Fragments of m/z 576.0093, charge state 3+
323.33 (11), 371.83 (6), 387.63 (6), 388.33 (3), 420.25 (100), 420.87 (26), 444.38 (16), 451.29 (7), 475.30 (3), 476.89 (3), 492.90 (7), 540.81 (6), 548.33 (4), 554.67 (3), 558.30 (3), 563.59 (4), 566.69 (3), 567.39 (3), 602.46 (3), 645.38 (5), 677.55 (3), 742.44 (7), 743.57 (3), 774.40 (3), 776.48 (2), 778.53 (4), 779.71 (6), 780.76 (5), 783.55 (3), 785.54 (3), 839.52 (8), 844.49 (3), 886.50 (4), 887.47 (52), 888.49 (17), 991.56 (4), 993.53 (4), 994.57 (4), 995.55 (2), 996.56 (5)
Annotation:
y(1) +K[TMTpro] 451.29
y(2) +P 548.33
y(3) +P 645.38
y(3)++ 323.33
y(4) +P 742.44
y(5) +P 839.52
y(5)++ 420.25
y(6)++ +L 476.89
b(5) 774.40
b(5)++ 387.63
b(6) +L 887.47
b(6)++ 444.38
b(7)++ +P 492.90
y(4) iso1 743.57
b(6) iso1 888.49
Interpretation: [TMTpro]-GTSSHLPPPPK[TMTpro]
Probability correct: 0.99
Modified residues: a TMTpro tag on the N-terminus and a TMTpro tag on K11 | Chemical formula: C66[13C]14H130N16[15N]4O21 | Monoisotopic mass: 1725.0070 Da | Mass error: -0.6 ppm | Protein: Protein PRRC2C (PRRC2C, Q9Y520) | Position in protein: 401-411

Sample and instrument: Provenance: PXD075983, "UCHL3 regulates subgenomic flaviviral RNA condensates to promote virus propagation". The sample was sourced from Homo sapiens. Biotin-labelled proteins captured on streptavidin magnetic beads, eluted by boiling, digested, TMT labelled, peptides fractionated; LC-MS/MS on Q Exactive Orbitrap. The sample: strain: HEK293; material: streptavidin pulldown of cell lysate; extract: biotinylated proteins (BASU proximity labelling, streptavidin enrichment); mixed conditions: ZIKV sfRNA-BoxB or control RNA motif, Zika virus or mock infection. Digest: trypsin. How were the spectra acquired? On Q Exactive HF, using CID. Expect fragment mass errors of up to 0.5 m/z.